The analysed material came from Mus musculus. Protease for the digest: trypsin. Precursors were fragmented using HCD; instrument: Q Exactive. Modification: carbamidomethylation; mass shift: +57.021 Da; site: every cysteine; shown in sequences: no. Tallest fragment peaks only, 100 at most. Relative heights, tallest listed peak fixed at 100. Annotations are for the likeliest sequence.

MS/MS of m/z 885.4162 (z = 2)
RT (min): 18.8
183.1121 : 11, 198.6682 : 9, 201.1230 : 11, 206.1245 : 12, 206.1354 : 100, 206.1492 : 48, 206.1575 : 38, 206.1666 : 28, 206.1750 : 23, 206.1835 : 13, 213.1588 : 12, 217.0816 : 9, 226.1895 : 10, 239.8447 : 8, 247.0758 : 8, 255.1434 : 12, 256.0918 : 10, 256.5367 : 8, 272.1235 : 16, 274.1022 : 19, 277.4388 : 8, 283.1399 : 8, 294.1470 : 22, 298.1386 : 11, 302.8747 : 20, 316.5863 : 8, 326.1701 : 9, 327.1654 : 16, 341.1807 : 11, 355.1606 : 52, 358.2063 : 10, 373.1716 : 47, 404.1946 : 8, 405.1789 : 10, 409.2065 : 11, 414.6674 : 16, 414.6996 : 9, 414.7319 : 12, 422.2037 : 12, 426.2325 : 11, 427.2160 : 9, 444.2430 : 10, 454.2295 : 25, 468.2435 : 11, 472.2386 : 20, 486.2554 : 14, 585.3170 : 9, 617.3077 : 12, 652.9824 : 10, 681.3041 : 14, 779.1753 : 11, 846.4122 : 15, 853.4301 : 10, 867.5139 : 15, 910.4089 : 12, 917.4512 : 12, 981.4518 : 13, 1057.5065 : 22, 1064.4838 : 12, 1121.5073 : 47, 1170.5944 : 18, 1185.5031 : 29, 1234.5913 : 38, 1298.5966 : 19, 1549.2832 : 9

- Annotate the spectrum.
  355.1606 = b4-H2O+, 373.1716 = b4+, 1121.5073 = y10-CH4SO+, 1234.5913 = y11-CH4SO+, 1185.5031 = y10+, 454.2295 = b5-H2O+, 294.1470 = y2+, 472.2386 = b5+, 274.1022 = internal GDT, 1298.5966 = y11+, 272.1235 = b3+, 846.4122 = y7-CH4SO+, 681.3041 = y5+, 981.4518 = y8+, 917.4512 = y8-CH4SO+, 422.2037 = y3+, 617.3077 = y5-CH4SO+, 910.4089 = y7+, 1064.4838 = y9-CH4SO+, 358.2063 = y3-CH4SO+, 405.1789 = y3-NH3+, 256.0918 = internal GDT-H2O, 444.2430 = a5+, 585.3170 = b6+, 404.1946 = y3-H2O+

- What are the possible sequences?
  VGDTVLGM[+15.9949]ATQCVQM[+15.9949]K, 0.99

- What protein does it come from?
  Protein argonaute-2 (Ago2, Q8CJG0), residues 536 to 551.

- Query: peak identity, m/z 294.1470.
  The peak at m/z 294.1470 is the ion y2+, which here means the last 2 residues (MK), charge 1+.

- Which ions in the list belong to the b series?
  b3, b4, b5 and b6.